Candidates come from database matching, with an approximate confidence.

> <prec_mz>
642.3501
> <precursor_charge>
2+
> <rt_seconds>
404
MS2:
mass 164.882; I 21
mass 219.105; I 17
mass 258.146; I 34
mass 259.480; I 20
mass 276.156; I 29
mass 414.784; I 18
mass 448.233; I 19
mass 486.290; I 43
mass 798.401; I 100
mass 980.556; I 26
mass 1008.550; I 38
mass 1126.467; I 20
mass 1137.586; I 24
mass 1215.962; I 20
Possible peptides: {"RVVGQEEPIEK": 0.90}
Mods: none
Molecular formula: C55H94N16O19
Calculated mass: 1282.6881 Da
Precursor mass error: -1.9 ppm
Explained intensity: 67%
Bonds covered: 4 of 10
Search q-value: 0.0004
Source protein: Chaperone protein ClpB (clpB, A0A4P9C3N4)
Order not fixed by the main ion series: R1-E7
Annotation:
m/z 276.156: y2
m/z 486.290: y4
m/z 798.401: b7
m/z 448.233: b8 2+
m/z 1008.550: b9
m/z 1137.586: b10
m/z 258.146: y2-H2O

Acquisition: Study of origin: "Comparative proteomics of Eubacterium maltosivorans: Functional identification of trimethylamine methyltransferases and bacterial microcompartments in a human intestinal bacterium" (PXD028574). The sample derives from Eubacterium maltosivorans. Eubacterium maltosivorans, a human gut bacterium, was grown on different quaternary amines (carnitine, choline, betaine) and a further condition to identify proteins such as trimethylamine methyltransferases and bacterial microcompartment proteins involved in their degradation. Each condition was done in two biological replicates and analysed by shotgun proteomics. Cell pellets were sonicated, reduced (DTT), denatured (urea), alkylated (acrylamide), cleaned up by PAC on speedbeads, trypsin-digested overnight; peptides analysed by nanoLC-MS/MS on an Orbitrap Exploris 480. Sample details: material: cells; medium: basal medium with 2.5 g/L peptone and 2.5 g/L yeast extract; treatment: betaine; dose: 20 mM; time: late exponential phase. The protein sample was treated with trypsin for digestion. Measured on Orbitrap Exploris 480 (HCD).